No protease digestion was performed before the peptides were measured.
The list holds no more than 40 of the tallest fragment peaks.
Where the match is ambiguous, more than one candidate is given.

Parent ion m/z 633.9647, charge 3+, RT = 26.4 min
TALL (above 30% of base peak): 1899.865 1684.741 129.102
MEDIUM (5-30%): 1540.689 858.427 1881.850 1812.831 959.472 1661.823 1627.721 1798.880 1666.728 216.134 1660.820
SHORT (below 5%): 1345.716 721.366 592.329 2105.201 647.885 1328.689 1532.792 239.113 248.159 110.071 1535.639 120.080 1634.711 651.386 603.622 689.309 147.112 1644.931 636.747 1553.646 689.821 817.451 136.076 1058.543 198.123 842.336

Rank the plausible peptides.
SKGSYSCEVTHEGSTVTK
Posterior probability: 99%

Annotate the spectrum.
147.112 y1, 248.159 y2, 592.329 y6, 721.366 y7, 858.427 y8, 959.472 y9, 1058.543 y10, 1540.689 y14, 1627.721 y15, 1684.741 y16, 1812.831 y17, 216.134 b2, 842.336 b8, 1553.646 b15, 129.102 y1-H2O, 1666.728 y16-H2O, 198.123 b2-H2O, 1535.639 b15-H2O, 1634.711 b16-H2O, 1899.865 prec, 239.113 internal TH, 110.071 imm(H), 136.076 imm(Y)

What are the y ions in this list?
y1, y2, y6, y7, y8, y9, y10, y14, y15, y16 and y17.

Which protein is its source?
Ig-like domain-containing protein (A5PK72), residues 211 to 228 (other genes whose proteins hold it: 10).

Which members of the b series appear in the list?
b2, b8 and b15.